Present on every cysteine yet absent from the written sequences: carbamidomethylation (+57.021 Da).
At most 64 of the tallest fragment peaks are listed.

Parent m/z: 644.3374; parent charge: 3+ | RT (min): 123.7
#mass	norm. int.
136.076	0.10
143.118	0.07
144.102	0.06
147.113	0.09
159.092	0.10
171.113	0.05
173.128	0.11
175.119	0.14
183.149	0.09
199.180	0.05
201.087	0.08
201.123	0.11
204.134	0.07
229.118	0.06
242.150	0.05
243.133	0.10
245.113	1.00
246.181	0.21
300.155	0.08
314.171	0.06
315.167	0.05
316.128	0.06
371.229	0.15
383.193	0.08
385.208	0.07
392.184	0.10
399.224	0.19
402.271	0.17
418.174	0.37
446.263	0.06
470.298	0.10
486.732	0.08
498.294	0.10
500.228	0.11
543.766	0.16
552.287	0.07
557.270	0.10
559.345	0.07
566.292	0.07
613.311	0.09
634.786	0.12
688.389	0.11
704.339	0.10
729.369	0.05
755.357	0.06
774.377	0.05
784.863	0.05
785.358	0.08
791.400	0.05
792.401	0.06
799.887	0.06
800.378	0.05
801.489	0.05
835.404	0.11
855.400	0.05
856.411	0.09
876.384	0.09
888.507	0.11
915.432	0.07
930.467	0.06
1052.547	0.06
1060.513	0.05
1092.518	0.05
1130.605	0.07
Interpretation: KM[Oxidation]SHISTGGGASLELLEGK
Confidence: 0.90
Lower-ranked matches: KMSH[Oxidation]ISTGGGASLELLEGK [0.05]
Modifications: oxidation on M2
Elemental formula: C81H139N23O29S
Calculated monoisotopic mass: 1929.9830 Da
Error: +3.8 ppm
Matched intensity: 15%
Bond coverage: 11 of 18
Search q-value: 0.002
Peptide ends: one end was not made by the enzyme
Peak annotations for the leading candidate: 147.113 -> y1; 204.134 -> y2; 446.263 -> y4; 559.345 -> y5; 688.389 -> y6; 888.507 -> y8; 1130.605 -> y12; 500.228 -> b4; 613.311 -> b5; 915.432 -> b9; 486.732 -> b10^2; 315.167 -> y3-18; 791.400 -> b16-17^2

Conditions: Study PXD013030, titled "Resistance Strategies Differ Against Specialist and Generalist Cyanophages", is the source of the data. The sample was digested using trypsin. Note that the data were acquired on Q Exactive with HCD fragmentation.